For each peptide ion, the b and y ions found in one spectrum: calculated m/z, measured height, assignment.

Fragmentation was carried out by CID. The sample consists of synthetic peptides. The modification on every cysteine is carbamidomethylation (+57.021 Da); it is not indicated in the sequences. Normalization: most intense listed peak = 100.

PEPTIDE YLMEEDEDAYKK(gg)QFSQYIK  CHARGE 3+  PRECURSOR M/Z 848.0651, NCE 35
m/z = 1259.477, h = 2, annotation = b10
m/z = 1198.541, h = 7, annotation = b18(2+)
m/z = 1190.062, h = 11, annotation = y18(2+)
m/z = 1155.616, h = 3, annotation = y8
m/z = 1141.999, h = 3, annotation = b17(2+)
m/z = 1133.520, h = 100, annotation = y17(2+)
m/z = 1096.414, h = 2, annotation = b9
m/z = 1068.000, h = 29, annotation = y16(2+)
m/z = 1060.468, h = 5, annotation = b16(2+)
m/z = 1025.377, h = 3, annotation = b8
m/z = 1003.479, h = 25, annotation = y15(2+)
m/z = 996.438, h = 2, annotation = b15(2+)
m/z = 952.922, h = 4, annotation = b14(2+)
m/z = 938.957, h = 31, annotation = y14(2+)
m/z = 913.478, h = 4, annotation = y7
m/z = 881.444, h = 12, annotation = y13(2+)
m/z = 879.388, h = 3, annotation = b13(2+)
m/z = 816.923, h = 8, annotation = y12(2+)
m/z = 815.359, h = 5, annotation = b12(2+)
m/z = 785.419, h = 9, annotation = y6
m/z = 781.307, h = 3, annotation = b6
m/z = 759.409, h = 13, annotation = y11(2+)
m/z = 723.891, h = 5, annotation = y10(2+)
m/z = 666.280, h = 2, annotation = b5
m/z = 642.359, h = 7, annotation = y9(2+)
m/z = 638.351, h = 6, annotation = y5
m/z = 578.311, h = 4, annotation = y8(2+)
m/z = 551.319, h = 1, annotation = y4
m/z = 537.238, h = 3, annotation = b4
m/z = 423.260, h = 2, annotation = y3
m/z = 408.195, h = 2, annotation = b3
m/z = 277.155, h = 9, annotation = b2

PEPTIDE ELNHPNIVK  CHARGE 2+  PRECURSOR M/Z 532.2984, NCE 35
m/z = 917.484, h = 31, annotation = b8
m/z = 821.463, h = 20, annotation = y7
m/z = 818.416, h = 16, annotation = b7
m/z = 707.420, h = 22, annotation = y6
m/z = 705.331, h = 2, annotation = b6
m/z = 570.361, h = 100, annotation = y5
m/z = 494.236, h = 23, annotation = b4
m/z = 473.308, h = 6, annotation = y4
m/z = 467.777, h = 17, annotation = y8(2+)
m/z = 459.246, h = 7, annotation = b8(2+)
m/z = 411.235, h = 35, annotation = y7(2+)
m/z = 409.711, h = 3, annotation = b7(2+)
m/z = 359.265, h = 3, annotation = y3
m/z = 357.177, h = 3, annotation = b3
m/z = 354.214, h = 5, annotation = y6(2+)
m/z = 246.181, h = 9, annotation = y2
m/z = 243.134, h = 3, annotation = b2
m/z = 237.158, h = 4, annotation = y4(2+)

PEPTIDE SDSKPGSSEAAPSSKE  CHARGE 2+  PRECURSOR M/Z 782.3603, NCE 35
m/z = 1288.565, h = 4, annotation = b14
m/z = 1201.533, h = 2, annotation = b13
m/z = 1146.527, h = 79, annotation = y12
m/z = 1049.475, h = 2, annotation = y11
m/z = 1017.448, h = 34, annotation = b11
m/z = 992.453, h = 2, annotation = y10
m/z = 946.411, h = 6, annotation = b10
m/z = 905.421, h = 3, annotation = y9
m/z = 875.374, h = 3, annotation = b9
m/z = 818.389, h = 1, annotation = y8
m/z = 746.332, h = 2, annotation = b8
m/z = 708.834, h = 6, annotation = b15(2+)
m/z = 689.346, h = 5, annotation = y7
m/z = 681.331, h = 100, annotation = y14(2+)
m/z = 659.299, h = 2, annotation = b7
m/z = 637.815, h = 5, annotation = y13(2+)
m/z = 618.309, h = 6, annotation = y6
m/z = 601.270, h = 2, annotation = b13(2+)
m/z = 573.767, h = 9, annotation = y12(2+)
m/z = 547.272, h = 28, annotation = y5
m/z = 363.187, h = 2, annotation = y3
m/z = 276.155, h = 3, annotation = y2

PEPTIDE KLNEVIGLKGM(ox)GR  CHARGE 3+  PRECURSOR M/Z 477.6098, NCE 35
m/z = 867.530, h = 9, annotation = b8
m/z = 847.482, h = 3, annotation = y8
m/z = 754.446, h = 5, annotation = b7
m/z = 734.398, h = 8, annotation = y7
m/z = 697.424, h = 4, annotation = b6
m/z = 677.376, h = 1, annotation = y6
m/z = 651.864, h = 100, annotation = y12(2+)
m/z = 595.322, h = 59, annotation = y11(2+)
m/z = 584.340, h = 4, annotation = b5
m/z = 564.292, h = 13, annotation = y5
m/z = 538.300, h = 5, annotation = y10(2+)
m/z = 436.197, h = 29, annotation = y4
m/z = 424.245, h = 5, annotation = y8(2+)
m/z = 367.703, h = 7, annotation = y7(2+)
m/z = 339.192, h = 3, annotation = y6(2+)
m/z = 282.650, h = 5, annotation = y5(2+)
m/z = 242.186, h = 3, annotation = b2

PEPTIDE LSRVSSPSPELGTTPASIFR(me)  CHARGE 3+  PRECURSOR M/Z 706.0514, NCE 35
m/z = 1412.738, h = 5, annotation = b14
m/z = 1311.690, h = 2, annotation = b13
m/z = 1210.643, h = 4, annotation = b12
m/z = 1153.621, h = 15, annotation = b11
m/z = 1076.610, h = 4, annotation = y10
m/z = 1040.537, h = 25, annotation = b10
m/z = 964.510, h = 26, annotation = b19(2+)
m/z = 963.526, h = 55, annotation = y9
m/z = 906.504, h = 25, annotation = y8
m/z = 890.976, h = 4, annotation = b18(2+)
m/z = 834.434, h = 3, annotation = b17(2+)
m/z = 830.931, h = 1, annotation = y16(2+)
m/z = 814.442, h = 55, annotation = b8
m/z = 805.457, h = 33, annotation = y7
m/z = 790.918, h = 6, annotation = b16(2+)
m/z = 787.415, h = 5, annotation = y15(2+)
m/z = 755.399, h = 2, annotation = b15(2+)
m/z = 743.899, h = 8, annotation = y14(2+)
m/z = 704.409, h = 3, annotation = y6
m/z = 656.349, h = 48, annotation = b13(2+)
m/z = 651.856, h = 26, annotation = y12(2+)
m/z = 630.357, h = 24, annotation = b6
m/z = 607.356, h = 7, annotation = y5
m/z = 605.825, h = 31, annotation = b12(2+)
m/z = 577.314, h = 100, annotation = b11(2+)
m/z = 543.325, h = 7, annotation = b5
m/z = 538.809, h = 9, annotation = y10(2+)
m/z = 536.319, h = 9, annotation = y4
m/z = 520.772, h = 29, annotation = b10(2+)
m/z = 482.267, h = 2, annotation = y9(2+)
m/z = 456.293, h = 4, annotation = b4
m/z = 453.756, h = 2, annotation = y8(2+)
m/z = 449.287, h = 4, annotation = y3
m/z = 407.725, h = 2, annotation = b8(2+)
m/z = 403.232, h = 7, annotation = y7(2+)
m/z = 357.224, h = 2, annotation = b3
m/z = 352.708, h = 18, annotation = y6(2+)
m/z = 336.203, h = 6, annotation = y2

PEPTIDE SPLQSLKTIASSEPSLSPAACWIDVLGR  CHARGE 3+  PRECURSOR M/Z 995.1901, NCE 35
m/z = 1770.884, h = 3, annotation = y16
m/z = 1726.922, h = 9, annotation = b17
m/z = 1641.842, h = 14, annotation = y15
m/z = 1639.890, h = 3, annotation = b16
m/z = 1544.789, h = 3, annotation = y14
m/z = 1526.806, h = 4, annotation = b15
m/z = 1457.757, h = 6, annotation = y13
m/z = 1448.766, h = 4, annotation = y27(2+)
m/z = 1439.774, h = 1, annotation = b14
m/z = 1405.226, h = 9, annotation = b27(2+)
m/z = 1400.239, h = 7, annotation = y26(2+)
m/z = 1376.715, h = 27, annotation = b26(2+)
m/z = 1344.673, h = 57, annotation = y12
m/z = 1343.697, h = 29, annotation = y25(2+)
m/z = 1342.721, h = 53, annotation = b13
m/z = 1320.173, h = 21, annotation = b25(2+)
m/z = 1279.668, h = 11, annotation = y24(2+)
m/z = 1270.639, h = 63, annotation = b24(2+)
m/z = 1257.641, h = 90, annotation = y11
m/z = 1236.152, h = 6, annotation = y23(2+)
m/z = 1213.679, h = 24, annotation = b12
m/z = 1213.125, h = 13, annotation = b23(2+)
m/z = 1179.610, h = 19, annotation = y22(2+)
m/z = 1160.588, h = 16, annotation = y10
m/z = 1156.583, h = 10, annotation = b22(2+)
m/z = 1126.647, h = 17, annotation = b11
m/z = 1115.562, h = 7, annotation = y21(2+)
m/z = 1089.551, h = 24, annotation = y9
m/z = 1065.038, h = 11, annotation = y20(2+)
m/z = 1063.544, h = 9, annotation = b21(2+)
m/z = 1039.615, h = 21, annotation = b10
m/z = 1018.514, h = 19, annotation = y8
m/z = 1008.496, h = 4, annotation = y19(2+)
m/z = 983.528, h = 37, annotation = b20(2+)
m/z = 972.978, h = 31, annotation = y18(2+)
m/z = 968.578, h = 21, annotation = b9
m/z = 948.010, h = 9, annotation = b19(2+)
m/z = 929.462, h = 23, annotation = y17(2+)
m/z = 912.491, h = 13, annotation = b18(2+)
m/z = 885.946, h = 19, annotation = y16(2+)
m/z = 863.965, h = 59, annotation = b17(2+)
m/z = 858.483, h = 19, annotation = y7
m/z = 855.493, h = 34, annotation = b8
m/z = 821.424, h = 100, annotation = y15(2+)
m/z = 820.449, h = 14, annotation = b16(2+)
m/z = 772.898, h = 7, annotation = y14(2+)
m/z = 763.907, h = 6, annotation = b15(2+)
m/z = 754.446, h = 11, annotation = b7
m/z = 729.382, h = 7, annotation = y13(2+)
m/z = 720.391, h = 7, annotation = b14(2+)
m/z = 672.840, h = 16, annotation = y12(2+)
m/z = 672.404, h = 21, annotation = y6
m/z = 671.864, h = 13, annotation = b13(2+)
m/z = 629.324, h = 34, annotation = y11(2+)
m/z = 626.351, h = 7, annotation = b6
m/z = 607.343, h = 1, annotation = b12(2+)
m/z = 580.798, h = 3, annotation = y10(2+)
m/z = 563.827, h = 1, annotation = b11(2+)
m/z = 559.320, h = 7, annotation = y5
m/z = 545.279, h = 4, annotation = y9(2+)
m/z = 520.311, h = 1, annotation = b10(2+)
m/z = 509.761, h = 3, annotation = y8(2+)
m/z = 444.293, h = 7, annotation = y4
m/z = 428.250, h = 6, annotation = b8(2+)
m/z = 426.235, h = 6, annotation = b4
m/z = 345.224, h = 6, annotation = y3
m/z = 298.176, h = 1, annotation = b3

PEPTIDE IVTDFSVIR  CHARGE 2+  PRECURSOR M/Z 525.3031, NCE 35
m/z = 936.515, h = 2, annotation = y8
m/z = 875.487, h = 2, annotation = b8
m/z = 837.446, h = 100, annotation = y7
m/z = 762.403, h = 1, annotation = b7
m/z = 736.399, h = 8, annotation = y6
m/z = 663.335, h = 2, annotation = b6
m/z = 621.372, h = 9, annotation = y5
m/z = 576.303, h = 4, annotation = b5
m/z = 474.303, h = 9, annotation = y4
m/z = 468.761, h = 2, annotation = y8(2+)
m/z = 429.234, h = 4, annotation = b4
m/z = 419.227, h = 5, annotation = y7(2+)
m/z = 387.271, h = 7, annotation = y3
m/z = 314.207, h = 4, annotation = b3
m/z = 288.203, h = 4, annotation = y2
m/z = 213.160, h = 26, annotation = b2
m/z = 175.119, h = 2, annotation = y1

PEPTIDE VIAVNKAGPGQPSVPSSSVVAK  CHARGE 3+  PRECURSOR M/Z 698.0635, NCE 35
m/z = 1318.748, h = 1, annotation = b14
m/z = 1057.589, h = 21, annotation = y11
m/z = 1035.595, h = 16, annotation = b11
m/z = 997.057, h = 2, annotation = y21(2+)
m/z = 973.539, h = 2, annotation = b21(2+)
m/z = 960.536, h = 2, annotation = y10
m/z = 940.515, h = 100, annotation = y20(2+)
m/z = 938.020, h = 2, annotation = b20(2+)
m/z = 907.536, h = 3, annotation = b10
m/z = 904.997, h = 21, annotation = y19(2+)
m/z = 873.504, h = 4, annotation = y9
m/z = 855.463, h = 28, annotation = y18(2+)
m/z = 798.441, h = 3, annotation = y17(2+)
m/z = 795.436, h = 2, annotation = b17(2+)
m/z = 774.436, h = 38, annotation = y8
m/z = 753.462, h = 6, annotation = b8
m/z = 734.394, h = 4, annotation = y16(2+)
m/z = 677.383, h = 5, annotation = y7
m/z = 670.364, h = 16, annotation = y14(2+)
m/z = 659.878, h = 20, annotation = b14(2+)
m/z = 625.403, h = 7, annotation = b6
m/z = 621.838, h = 5, annotation = y13(2+)
m/z = 610.343, h = 6, annotation = b13(2+)
m/z = 593.327, h = 3, annotation = y12(2+)
m/z = 590.351, h = 2, annotation = y6
m/z = 566.827, h = 3, annotation = b12(2+)
m/z = 529.298, h = 35, annotation = y11(2+)
m/z = 518.301, h = 9, annotation = b11(2+)
m/z = 497.308, h = 3, annotation = b5
m/z = 454.272, h = 1, annotation = b10(2+)
m/z = 387.721, h = 4, annotation = y8(2+)
m/z = 383.265, h = 3, annotation = b4
m/z = 284.197, h = 5, annotation = b3
m/z = 213.160, h = 2, annotation = b2